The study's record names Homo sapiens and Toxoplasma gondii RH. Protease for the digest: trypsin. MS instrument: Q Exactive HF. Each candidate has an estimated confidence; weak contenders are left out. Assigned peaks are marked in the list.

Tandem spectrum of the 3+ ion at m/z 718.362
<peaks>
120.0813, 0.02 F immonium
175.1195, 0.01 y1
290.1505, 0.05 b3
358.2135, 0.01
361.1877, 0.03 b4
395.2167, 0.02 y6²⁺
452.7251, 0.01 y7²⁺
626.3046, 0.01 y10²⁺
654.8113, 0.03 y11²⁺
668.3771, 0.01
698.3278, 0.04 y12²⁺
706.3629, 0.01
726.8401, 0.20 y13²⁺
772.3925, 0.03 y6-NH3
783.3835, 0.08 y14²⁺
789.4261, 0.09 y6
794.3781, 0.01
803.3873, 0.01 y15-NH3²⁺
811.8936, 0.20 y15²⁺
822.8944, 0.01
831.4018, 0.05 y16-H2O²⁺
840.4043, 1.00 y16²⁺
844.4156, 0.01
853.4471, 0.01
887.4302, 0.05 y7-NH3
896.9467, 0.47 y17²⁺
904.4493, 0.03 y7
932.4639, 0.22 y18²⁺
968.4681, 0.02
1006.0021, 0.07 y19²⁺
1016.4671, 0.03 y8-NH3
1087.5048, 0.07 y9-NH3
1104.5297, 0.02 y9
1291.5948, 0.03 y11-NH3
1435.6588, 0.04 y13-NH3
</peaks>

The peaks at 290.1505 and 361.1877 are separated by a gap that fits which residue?
The observed gap, 71.0372, agrees with the residue mass of alanine (A), 71.0371.

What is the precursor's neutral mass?
2152.064 Da, from (m/z − 1.00728) × 3.

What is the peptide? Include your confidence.
AAFALGGLGSGFAEDEETVRR
How sure: 99%